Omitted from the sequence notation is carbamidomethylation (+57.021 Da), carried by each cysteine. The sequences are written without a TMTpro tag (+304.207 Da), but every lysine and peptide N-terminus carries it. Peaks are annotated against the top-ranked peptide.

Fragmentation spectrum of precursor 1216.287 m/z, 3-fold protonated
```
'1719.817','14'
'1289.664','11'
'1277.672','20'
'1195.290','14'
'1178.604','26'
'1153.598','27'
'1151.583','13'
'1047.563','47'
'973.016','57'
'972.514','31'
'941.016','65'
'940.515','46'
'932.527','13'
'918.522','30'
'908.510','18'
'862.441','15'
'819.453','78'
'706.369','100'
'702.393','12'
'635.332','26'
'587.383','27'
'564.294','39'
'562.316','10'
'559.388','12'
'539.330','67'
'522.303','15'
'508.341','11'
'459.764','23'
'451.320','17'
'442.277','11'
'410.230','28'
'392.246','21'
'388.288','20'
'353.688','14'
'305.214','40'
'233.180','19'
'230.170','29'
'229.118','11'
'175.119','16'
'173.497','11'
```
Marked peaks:
b5: 706.369
b6: 819.453
y5: 539.330
b8: 1047.563
whole tag: 305.214
b3: 564.294
b7: 918.522
int(PGK): 587.383
b4: 635.332
b9: 1178.604
b1: 392.246
b10: 1277.672
y1: 175.119
y5-NH3: 522.303
y15-CH4SO: 1719.817
y10: 1151.583
b13^2: 932.527
y6: 702.393
y4: 442.277
int(VE): 229.118
Rank 1: SGDAAIVEMVPGKPM[+15.9949]CVESFSQYPPLGR (firm)
Modified residues: oxidation on M15; Elemental formula: C148[13C]14H258N36[15N]4O48S3; Share of listed intensity explained: 57%; Backbone bonds with an ion: 15 of 27; Precursor neutral mass: 3645.839 Da; Order not shown by the fragments: G2-D3, P11-K13, P14-E18, S19-Q22, P25-G27

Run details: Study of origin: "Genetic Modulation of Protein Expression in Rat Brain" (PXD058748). Origin (species): Rattus norvegicus. Sample details: material: whole brain. The proteins were cleaved with trypsin. Data were collected with HCD fragmentation on Orbitrap Fusion.